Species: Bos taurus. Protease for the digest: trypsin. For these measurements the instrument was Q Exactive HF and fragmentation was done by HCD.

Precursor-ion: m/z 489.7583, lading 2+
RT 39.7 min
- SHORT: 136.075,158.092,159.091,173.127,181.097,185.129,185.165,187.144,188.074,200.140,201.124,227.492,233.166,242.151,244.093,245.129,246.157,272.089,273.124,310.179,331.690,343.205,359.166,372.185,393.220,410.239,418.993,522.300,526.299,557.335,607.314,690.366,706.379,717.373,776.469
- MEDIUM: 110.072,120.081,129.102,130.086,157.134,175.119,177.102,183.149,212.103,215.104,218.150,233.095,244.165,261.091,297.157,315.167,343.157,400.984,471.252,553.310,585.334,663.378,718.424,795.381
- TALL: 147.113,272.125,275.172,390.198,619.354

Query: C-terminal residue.
Arginine (R)

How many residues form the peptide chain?
8 residues long.

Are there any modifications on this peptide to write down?
None.

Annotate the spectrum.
{"175.12": "y1 +R", "522.30": "y4 +FVT", "619.35": "y5 +P", "310.18": "y5^2", "718.42": "y6 +V", "261.09": "b2 +ME", "158.09": "y1-NH3", "233.10": "a2", "120.08": "immonium F"}

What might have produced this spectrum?
MEVPFVTR
Probability: 98%

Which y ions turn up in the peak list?
y1, y4, y5 and y6.

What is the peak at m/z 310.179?
The peak at m/z 310.179 is y5^2: the last 5 residues (PFVTR), charge 2+.

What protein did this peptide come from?
Glia-derived nexin (SERPINE2, A0AAA9S3N0), residues 146 to 153.